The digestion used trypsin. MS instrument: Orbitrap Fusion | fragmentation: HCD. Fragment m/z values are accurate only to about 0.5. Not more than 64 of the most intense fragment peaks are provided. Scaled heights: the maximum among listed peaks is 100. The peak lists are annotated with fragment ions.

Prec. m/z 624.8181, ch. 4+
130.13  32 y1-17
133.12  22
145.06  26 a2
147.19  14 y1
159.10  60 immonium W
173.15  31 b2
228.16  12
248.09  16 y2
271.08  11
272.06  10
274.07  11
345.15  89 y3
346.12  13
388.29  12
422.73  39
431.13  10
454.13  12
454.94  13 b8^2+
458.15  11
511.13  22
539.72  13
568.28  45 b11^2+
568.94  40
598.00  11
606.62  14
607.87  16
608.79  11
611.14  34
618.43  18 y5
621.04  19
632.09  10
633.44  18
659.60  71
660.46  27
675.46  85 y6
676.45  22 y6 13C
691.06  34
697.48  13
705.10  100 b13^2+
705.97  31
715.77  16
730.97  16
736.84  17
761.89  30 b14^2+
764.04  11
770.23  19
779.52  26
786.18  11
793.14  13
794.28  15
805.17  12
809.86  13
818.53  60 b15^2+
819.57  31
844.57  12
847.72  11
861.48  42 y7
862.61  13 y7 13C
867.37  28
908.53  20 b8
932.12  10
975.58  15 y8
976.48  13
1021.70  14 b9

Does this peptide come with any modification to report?
Yes. The peptide carries the following: carbamidomethylation on C13 and carbamidomethylation on C18.

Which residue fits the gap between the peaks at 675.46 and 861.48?
Observed 186.02, residue mass 186.08, matched to tryptophan (W).

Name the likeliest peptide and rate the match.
{"TAVVDREHLGGIC[+57.0215]LNWGC[+57.0215]IPTK": "high, 99%"}

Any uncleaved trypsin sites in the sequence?
The number of missed sites is 1: after R6.

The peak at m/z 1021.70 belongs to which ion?
The peak at m/z 1021.70 comes from b9, that is, the first 9 residues (TAVVDREHL), charge 1+.

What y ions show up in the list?
y1, y2, y3, y5, y6, y7 and y8.